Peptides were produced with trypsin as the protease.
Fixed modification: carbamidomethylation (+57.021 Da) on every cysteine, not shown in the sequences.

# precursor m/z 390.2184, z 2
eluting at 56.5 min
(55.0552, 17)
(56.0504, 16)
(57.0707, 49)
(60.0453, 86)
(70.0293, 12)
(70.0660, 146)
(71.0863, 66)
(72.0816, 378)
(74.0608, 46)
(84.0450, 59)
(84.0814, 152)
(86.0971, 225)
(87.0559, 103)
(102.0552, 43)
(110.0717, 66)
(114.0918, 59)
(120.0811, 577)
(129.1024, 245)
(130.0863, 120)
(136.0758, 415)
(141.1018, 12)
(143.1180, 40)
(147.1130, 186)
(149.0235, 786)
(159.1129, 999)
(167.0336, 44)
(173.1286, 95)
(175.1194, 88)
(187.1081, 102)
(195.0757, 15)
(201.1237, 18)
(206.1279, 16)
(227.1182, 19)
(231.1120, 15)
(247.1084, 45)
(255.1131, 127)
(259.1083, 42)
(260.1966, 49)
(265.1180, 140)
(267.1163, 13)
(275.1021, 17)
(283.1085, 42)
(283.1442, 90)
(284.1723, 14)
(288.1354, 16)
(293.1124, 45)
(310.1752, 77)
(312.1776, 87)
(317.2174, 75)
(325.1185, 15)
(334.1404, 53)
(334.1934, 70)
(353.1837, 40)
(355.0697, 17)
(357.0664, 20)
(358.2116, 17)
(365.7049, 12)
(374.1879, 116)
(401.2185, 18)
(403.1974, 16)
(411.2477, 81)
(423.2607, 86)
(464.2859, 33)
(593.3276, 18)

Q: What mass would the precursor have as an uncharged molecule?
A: The value is 778.422 Da, the product of (m/z − 1.00728) and 2.

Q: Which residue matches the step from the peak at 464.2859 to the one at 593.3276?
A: With a residue mass of 129.0426, glutamate (E) matches the gap of 129.0417.

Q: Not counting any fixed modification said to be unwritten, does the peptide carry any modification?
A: No, nothing to report.

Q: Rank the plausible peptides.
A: SVEFGIK
Match confidence: 98%
Could also be: none found

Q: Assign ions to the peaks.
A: 60.0453 a1 | 72.0816 imm. V | 84.0450 imm. E-H2O | 84.0814 imm. K-NH3 | 86.0971 imm. L/I | 102.0552 imm. E | 120.0811 imm. F | 129.1024 y1-H2O | 130.0863 y1-NH3 | 147.1130 y1 | 159.1129 a2 | 187.1081 b2 | 260.1966 y2 | 317.2174 y3 | 334.1404 int(EFG) | 464.2859 y4 | 593.3276 y5

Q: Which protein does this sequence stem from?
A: Putative outer membrane protein (NCTC13338_00366, A0A377IPS7, Helicobacter pylori), residues 1214 to 1220; it is shared, with other genes numbering 34.

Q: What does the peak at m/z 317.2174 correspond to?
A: The identity of the m/z 317.2174 peak is y3: the last 3 residues (GIK), charge 1+.